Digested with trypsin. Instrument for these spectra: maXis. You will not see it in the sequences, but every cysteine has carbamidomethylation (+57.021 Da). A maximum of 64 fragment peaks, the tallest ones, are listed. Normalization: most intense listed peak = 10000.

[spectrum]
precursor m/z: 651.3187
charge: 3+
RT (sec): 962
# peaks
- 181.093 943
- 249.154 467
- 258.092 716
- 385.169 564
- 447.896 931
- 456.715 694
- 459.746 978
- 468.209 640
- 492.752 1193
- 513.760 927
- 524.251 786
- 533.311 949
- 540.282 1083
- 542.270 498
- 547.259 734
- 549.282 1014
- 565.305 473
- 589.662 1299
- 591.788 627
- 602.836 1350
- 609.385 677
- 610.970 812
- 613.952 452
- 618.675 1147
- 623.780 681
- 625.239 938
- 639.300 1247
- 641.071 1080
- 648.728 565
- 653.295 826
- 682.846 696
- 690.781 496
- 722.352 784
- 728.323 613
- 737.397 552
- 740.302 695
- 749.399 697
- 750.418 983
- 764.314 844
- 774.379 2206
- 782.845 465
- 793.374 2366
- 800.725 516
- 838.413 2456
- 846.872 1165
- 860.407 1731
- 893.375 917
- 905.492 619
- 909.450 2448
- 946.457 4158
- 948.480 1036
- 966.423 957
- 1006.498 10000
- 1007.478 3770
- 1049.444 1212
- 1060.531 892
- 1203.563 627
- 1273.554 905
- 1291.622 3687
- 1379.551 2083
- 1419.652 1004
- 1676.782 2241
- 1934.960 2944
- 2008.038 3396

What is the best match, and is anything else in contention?
YIQKPDNSPCSITDSVK - confident

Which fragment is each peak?
ion	m/z
y5	549.28
y7	749.40
y8	909.45
y9	1006.50
y10^2	547.26
y13	1419.65
y14^2	774.38
y15^2	838.41
b4	533.31
b8	946.46
b10	1203.56
y12-17^2	653.30
b9-17^2	513.76
b11-17	1273.55

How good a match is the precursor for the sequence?
The expected m/z is 651.3192, making the error -0.7 ppm.

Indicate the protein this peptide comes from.
Target of Nesh-SH3 (ABI3BP, Q7Z7G0), residues 798 to 814.